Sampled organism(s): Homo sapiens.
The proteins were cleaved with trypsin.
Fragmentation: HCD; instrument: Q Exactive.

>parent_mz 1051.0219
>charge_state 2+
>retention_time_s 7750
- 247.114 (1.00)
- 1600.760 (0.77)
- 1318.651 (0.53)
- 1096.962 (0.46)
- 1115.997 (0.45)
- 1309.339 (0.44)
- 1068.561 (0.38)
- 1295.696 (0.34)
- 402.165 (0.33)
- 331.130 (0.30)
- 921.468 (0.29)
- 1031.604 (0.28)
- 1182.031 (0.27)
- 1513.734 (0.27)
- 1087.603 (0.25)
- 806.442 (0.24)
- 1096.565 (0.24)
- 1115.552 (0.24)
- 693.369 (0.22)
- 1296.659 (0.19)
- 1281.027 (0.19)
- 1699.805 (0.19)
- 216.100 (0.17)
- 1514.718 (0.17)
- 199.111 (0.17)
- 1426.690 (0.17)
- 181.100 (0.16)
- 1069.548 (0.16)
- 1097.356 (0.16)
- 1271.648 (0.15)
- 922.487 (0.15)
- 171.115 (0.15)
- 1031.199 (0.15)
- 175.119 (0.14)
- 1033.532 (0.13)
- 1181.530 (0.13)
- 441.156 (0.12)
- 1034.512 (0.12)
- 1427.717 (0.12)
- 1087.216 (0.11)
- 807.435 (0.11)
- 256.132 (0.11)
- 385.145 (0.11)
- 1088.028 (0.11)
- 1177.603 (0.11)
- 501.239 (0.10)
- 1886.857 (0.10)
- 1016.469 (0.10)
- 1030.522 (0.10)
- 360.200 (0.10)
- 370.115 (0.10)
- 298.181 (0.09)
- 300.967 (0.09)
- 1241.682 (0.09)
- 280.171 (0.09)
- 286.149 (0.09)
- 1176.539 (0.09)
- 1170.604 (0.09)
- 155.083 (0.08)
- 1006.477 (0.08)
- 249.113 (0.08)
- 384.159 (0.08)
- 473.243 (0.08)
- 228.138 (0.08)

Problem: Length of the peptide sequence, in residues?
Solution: 19 amino acid residues.

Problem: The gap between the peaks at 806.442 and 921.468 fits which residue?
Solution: The interval measures 115.026 and matches aspartate (D), residue mass 115.027.

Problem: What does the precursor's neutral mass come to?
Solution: (m/z − 1.00728) × 2 = 2100.029 Da.

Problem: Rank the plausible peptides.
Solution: SQDAVSSMNLFDLGGQYLR
Posterior probability: 0.99
Close rivals: none in contention

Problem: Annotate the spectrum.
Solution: [(1600.760, "y14"), (1068.561, "y9"), (1295.696, "y11"), (402.165, "b4"), (331.130, "b3"), (921.468, "y8"), (1513.734, "y13"), (806.442, "y7"), (693.369, "y6"), (216.100, "b2"), (1426.690, "y12"), (175.119, "y1"), (501.239, "b5"), (384.159, "b4-H2O")]

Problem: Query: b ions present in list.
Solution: b2, b3, b4 and b5.